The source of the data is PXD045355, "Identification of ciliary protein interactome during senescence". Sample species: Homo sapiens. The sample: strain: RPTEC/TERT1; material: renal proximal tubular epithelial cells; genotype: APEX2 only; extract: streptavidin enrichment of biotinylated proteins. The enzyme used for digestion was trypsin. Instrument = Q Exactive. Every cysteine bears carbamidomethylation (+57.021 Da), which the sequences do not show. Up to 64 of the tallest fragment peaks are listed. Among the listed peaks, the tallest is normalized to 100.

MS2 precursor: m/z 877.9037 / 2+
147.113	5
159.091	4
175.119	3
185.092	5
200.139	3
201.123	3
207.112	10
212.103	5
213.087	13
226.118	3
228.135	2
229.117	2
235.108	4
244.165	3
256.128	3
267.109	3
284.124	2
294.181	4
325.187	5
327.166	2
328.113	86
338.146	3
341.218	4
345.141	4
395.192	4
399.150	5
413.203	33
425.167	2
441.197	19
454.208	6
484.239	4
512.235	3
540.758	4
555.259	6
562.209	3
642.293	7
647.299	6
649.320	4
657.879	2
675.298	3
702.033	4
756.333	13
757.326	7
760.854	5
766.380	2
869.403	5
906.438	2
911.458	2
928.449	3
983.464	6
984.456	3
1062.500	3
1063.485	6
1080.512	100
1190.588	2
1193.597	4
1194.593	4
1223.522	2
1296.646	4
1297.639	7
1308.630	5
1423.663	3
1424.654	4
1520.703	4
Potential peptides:
1) YAPDDIPNINSTCFK 99%
Chemical formula: C77H115N19O26S
Calculated mass: 1753.7981 Da
Backbone bonds with an ion: 12 of 14
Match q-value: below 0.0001
Protein match: Afadin (AFDN, P55196)
Position in protein: 858-872
Protein's organism: Homo sapiens
Stretches of unproven order: Y1-A2, N8-I9
Peak identities:
| m/z | ion |
|---|---|
| 147.113 | y1+ |
| 294.181 | y2+ |
| 454.208 | y3+ |
| 555.259 | y4+ |
| 642.293 | y5+ |
| 756.333 | y6+ |
| 983.464 | y8+ |
| 1080.512 | y9+ |
| 540.758 | y9++ |
| 1193.597 | y10+ |
| 1308.630 | y11+ |
| 1423.663 | y12+ |
| 1520.703 | y13+ |
| 760.854 | y13++ |
| 235.108 | b2+ |
| 562.209 | b5+ |
| 675.298 | b6+ |
| 1062.500 | y9-H2O+ |
| 1063.485 | y9-NH3+ |
| 207.112 | a2+ |
| 647.299 | a6+ |
| 185.092 | internal PD-CO |
| 200.139 | internal NI-CO |
| 201.123 | internal DI-CO |
| 212.103 | internal PN |
| 213.087 | internal PD |
| 228.135 | internal NI |
| 229.117 | internal DI |
| 284.124 | internal APD |
| 325.187 | internal IPN |
| 328.113 | internal PDD |
| 399.150 | internal APDD |
| 441.197 | internal PDDI |
| 1194.593 | y10+ iso1 |
| 1424.654 | y12+ iso1 |